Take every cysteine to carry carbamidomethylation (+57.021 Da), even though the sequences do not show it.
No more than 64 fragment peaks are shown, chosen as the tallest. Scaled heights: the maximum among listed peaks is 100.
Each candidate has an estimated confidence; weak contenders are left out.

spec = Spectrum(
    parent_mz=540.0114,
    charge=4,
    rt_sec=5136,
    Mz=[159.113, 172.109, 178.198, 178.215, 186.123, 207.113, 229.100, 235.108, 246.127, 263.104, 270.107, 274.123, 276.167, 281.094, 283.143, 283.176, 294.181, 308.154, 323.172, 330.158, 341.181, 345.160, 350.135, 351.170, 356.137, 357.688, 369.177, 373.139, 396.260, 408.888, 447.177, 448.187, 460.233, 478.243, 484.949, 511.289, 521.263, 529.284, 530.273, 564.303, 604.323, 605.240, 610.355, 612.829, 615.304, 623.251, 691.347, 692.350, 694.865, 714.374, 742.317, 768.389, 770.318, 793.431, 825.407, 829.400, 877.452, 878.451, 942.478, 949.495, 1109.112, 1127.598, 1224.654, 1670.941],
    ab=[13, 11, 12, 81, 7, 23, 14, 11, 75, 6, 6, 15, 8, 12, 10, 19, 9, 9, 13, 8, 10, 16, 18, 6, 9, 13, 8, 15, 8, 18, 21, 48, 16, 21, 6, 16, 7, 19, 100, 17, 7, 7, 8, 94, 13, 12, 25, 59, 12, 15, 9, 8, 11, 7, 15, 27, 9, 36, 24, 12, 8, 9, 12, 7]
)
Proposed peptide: CLAYDFYPGKIDVHW(ox)TR [high, 90%]
Modifications: oxidation on W15
Molecular formula: C100H141N25O27S
Precursor mass error: +0.7 ppm
Explained intensity: 44%
Backbone bonds with an ion: 13 of 16
Measured neutral mass: 2156.016 Da
Residues the ladder does not order: C1-L2, G9-K10, T16-R17
Identified fragments:
612.829  y10 2+
246.127  a2
829.400  y6
942.478  y7
478.243  y3
283.176  int(PGK)
350.135  int(AYD)
408.888  y10 3+
564.303  y9 2+
345.160  b3
460.233  y3-H2O
511.289  int(PGKID)
825.407  y13 2+
714.374  y5
274.123  b2
357.688  y5 2+
615.304  y4
623.251  b5
1224.654  y10
770.318  b6
308.154  y4 2+
1127.598  y9
276.167  y2
396.260  int(PGKI)
610.355  int(PGKIDV)
604.323  y10-NH3 2+
605.240  b5-H2O

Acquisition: The biological material was derived from Macaca mulatta. The sample: material: depleted plasma; health: cortical injury of primary motor cortex; time: 14 days after injury (before second infusion). Proteins were subjected to digestion with trypsin. Instrument used: Orbitrap Fusion Lumos. Fragmentation used: HCD.